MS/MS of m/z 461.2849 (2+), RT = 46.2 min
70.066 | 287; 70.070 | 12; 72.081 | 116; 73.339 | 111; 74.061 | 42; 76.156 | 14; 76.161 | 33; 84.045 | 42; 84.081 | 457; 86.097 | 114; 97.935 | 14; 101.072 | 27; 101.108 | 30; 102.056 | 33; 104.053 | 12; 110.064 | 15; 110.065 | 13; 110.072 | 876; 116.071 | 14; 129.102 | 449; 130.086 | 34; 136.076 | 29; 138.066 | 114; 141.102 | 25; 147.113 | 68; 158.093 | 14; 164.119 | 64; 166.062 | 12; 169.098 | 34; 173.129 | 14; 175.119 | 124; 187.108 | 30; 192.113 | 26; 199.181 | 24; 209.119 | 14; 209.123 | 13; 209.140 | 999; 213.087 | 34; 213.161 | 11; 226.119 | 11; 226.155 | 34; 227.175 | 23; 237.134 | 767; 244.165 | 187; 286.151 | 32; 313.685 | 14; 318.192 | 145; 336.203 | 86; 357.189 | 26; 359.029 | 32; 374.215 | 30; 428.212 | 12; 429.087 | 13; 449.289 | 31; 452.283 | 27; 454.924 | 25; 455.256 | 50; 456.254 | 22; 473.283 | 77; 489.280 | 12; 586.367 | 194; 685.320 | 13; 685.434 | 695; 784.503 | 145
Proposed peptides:
1) HVVVGLAAR - 0.50
2) HVVSPVKR - 0.45
Labelled peaks, taking the likeliest candidate: y1 +R = 175.119; y6 = 586.367; y7 +V = 685.434; y8 +V = 784.503; b2 +HV = 237.134; b3 +V = 336.203; y1-NH3 = 158.093; b3-H2O = 318.192; a2 = 209.140; precursor-H2O^2 = 452.283; immonium V = 72.081; immonium L/I = 86.097; immonium H = 110.072

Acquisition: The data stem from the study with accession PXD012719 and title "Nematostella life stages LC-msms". The sample was prepared from Nematostella vectensis. Protein cleavage by trypsin. Peptides were fragmented with HCD and the spectra were recorded on Q Exactive.